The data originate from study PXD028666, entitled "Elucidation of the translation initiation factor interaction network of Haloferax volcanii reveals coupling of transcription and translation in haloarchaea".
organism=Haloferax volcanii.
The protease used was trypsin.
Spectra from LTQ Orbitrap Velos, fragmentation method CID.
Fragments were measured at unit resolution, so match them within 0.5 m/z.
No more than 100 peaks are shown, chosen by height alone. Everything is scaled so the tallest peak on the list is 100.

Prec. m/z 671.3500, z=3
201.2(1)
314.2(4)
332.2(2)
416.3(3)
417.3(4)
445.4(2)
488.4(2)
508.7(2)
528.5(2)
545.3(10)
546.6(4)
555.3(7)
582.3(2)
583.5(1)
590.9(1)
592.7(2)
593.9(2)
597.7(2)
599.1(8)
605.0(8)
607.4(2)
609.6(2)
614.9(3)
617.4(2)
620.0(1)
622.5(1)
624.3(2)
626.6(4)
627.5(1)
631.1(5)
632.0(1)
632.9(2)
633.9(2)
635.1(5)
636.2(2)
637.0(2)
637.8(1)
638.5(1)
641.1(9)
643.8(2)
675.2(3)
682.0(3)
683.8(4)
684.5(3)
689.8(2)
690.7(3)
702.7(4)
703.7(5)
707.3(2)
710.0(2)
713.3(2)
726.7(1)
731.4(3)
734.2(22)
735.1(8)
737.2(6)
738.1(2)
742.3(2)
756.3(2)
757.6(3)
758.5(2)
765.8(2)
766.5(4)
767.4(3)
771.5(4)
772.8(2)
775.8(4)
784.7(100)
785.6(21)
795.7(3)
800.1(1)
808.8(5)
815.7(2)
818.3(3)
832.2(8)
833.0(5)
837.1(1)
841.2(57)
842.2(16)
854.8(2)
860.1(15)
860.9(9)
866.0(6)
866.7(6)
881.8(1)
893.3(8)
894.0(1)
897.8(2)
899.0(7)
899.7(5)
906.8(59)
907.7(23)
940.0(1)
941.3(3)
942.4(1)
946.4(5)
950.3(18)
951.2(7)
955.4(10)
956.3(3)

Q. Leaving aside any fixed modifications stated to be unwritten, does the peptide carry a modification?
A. None.

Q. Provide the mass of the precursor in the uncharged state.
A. By the relation M = (m/z − 1.00728) × 3, M is 2011.028 Da.

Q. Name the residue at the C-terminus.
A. The residue is lysine (K).

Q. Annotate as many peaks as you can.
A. 734.2 y13++ | 784.7 y14++ +T | 841.2 y15++ +I | 906.8 y16++ +M | 950.3 y17++ +S | 445.4 b4+ | 314.2 b3-H2O+ | 860.1 b16-H2O++

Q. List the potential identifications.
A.
- LSMITSQYLGETAKNVEK | 99%

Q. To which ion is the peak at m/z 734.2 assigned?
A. m/z 734.2 represents y13++, namely the last 13 residues (SQYLGETAKNVEK), charge 2+.